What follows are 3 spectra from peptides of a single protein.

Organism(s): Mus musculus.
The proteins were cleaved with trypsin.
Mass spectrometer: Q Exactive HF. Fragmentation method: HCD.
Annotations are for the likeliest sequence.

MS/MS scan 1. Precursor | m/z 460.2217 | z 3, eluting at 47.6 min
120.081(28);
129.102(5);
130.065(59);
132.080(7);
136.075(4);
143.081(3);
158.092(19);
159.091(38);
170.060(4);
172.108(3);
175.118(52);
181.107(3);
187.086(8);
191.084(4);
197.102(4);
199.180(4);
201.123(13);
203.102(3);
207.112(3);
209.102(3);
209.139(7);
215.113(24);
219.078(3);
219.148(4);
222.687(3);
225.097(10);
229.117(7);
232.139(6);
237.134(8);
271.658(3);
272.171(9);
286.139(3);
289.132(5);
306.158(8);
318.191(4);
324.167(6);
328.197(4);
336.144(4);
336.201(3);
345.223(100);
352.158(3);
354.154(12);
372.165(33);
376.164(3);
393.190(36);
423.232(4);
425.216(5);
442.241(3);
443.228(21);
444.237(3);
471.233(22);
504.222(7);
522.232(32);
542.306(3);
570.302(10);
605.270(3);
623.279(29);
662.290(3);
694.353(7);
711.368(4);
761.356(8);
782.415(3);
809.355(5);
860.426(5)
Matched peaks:
y1	175.118
y2	306.158
y3	393.190
y4	522.232
y5	623.279
y6	809.355
b3	372.165
b4	471.233
b5	570.302
y1-17	158.092
y2-17	289.132
y3-17	376.164
y4-18	504.222
y5-18	605.270
b3-18	354.154
a2	207.112
a5	542.306
SM-28 internal	191.084
SH-28 internal	197.102
HV-28 internal	209.139
SM internal	219.078
SH internal	225.097
HV internal	237.134
SHV internal	324.167
HVV internal	336.201
SHVV internal	423.232
immonium F	120.081
immonium W	159.091
Proposed peptide: FSHVVWTESMR
Conf.: 0.99
Lower-ranked matches: -

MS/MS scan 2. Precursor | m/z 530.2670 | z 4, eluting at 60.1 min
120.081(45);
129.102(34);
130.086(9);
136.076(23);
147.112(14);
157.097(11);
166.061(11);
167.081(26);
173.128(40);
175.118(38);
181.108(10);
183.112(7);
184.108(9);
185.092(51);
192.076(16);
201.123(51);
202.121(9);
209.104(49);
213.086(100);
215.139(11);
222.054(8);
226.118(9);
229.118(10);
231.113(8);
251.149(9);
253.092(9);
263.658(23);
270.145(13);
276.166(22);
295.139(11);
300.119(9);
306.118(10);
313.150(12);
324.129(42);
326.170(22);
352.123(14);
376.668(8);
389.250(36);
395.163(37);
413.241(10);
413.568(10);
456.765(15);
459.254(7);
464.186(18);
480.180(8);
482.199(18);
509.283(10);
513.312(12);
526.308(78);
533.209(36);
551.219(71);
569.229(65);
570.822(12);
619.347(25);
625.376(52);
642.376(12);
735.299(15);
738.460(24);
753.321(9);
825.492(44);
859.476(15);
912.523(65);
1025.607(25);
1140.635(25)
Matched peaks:
y1	175.118
y2	276.166
y3	389.250
y4	526.308
y4^2	263.658
y5	625.376
y6	738.460
y7	825.492
y8	912.523
y8^2	456.765
y9	1025.607
y9^2	513.312
y10	1140.635
y10^2	570.822
y11^2	619.347
b2	209.104
b3	324.129
b4	395.163
b5	482.199
b6	569.229
b8	753.321
y4-17	509.283
b3-18	306.118
b5-18	464.186
b6-18	551.219
b8-18	735.299
a2	181.108
SP-28 internal	157.097
SP-18 internal	167.081
LS-28 internal	173.128
LS-18 internal	183.112
SP internal	185.092
LS internal	201.123
PD internal	213.086
LT internal	215.139
QP internal	226.118
DL internal	229.118
HL internal	251.149
HD internal	253.092
PSQ-18 internal	295.139
PSQ internal	313.150
PDL internal	326.170
Proposed peptide: AHDASSPSQPDLSSLVHLTR
Conf.: 0.99
Lower-ranked matches: -

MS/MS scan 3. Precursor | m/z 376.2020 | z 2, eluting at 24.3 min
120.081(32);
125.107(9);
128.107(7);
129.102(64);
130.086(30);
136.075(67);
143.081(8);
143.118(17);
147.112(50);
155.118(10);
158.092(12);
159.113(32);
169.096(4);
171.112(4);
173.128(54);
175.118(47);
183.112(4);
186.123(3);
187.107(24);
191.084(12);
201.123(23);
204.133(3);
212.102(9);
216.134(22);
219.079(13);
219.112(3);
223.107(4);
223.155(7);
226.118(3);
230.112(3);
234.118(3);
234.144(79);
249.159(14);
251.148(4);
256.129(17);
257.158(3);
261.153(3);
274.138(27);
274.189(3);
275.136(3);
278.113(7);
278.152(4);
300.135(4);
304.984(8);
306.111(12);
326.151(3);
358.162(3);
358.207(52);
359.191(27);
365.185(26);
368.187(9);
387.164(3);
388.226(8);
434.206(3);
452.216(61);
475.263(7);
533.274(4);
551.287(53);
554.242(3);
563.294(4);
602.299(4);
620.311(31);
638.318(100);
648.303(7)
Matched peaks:
y1	147.112
y2	234.144
y3	365.185
y4	452.216
y5	551.287
y6	638.318
b2	201.123
y1-18	129.102
y1-17	130.086
y2-18	216.134
y4-18	434.206
y5-18	533.274
y6-18	620.311
b2-18	183.112
a2	173.128
SV-28 internal	159.113
SV-18 internal	169.096
SV internal	187.107
SM-28 internal	191.084
SM internal	219.079
SVS-18 internal	256.129
SVS internal	274.138
SMS internal	306.111
Proposed peptide: LSVSMSK
Conf.: 0.99
Lower-ranked matches: -

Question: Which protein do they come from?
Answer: Midasin (Mdn1, A2ANY6).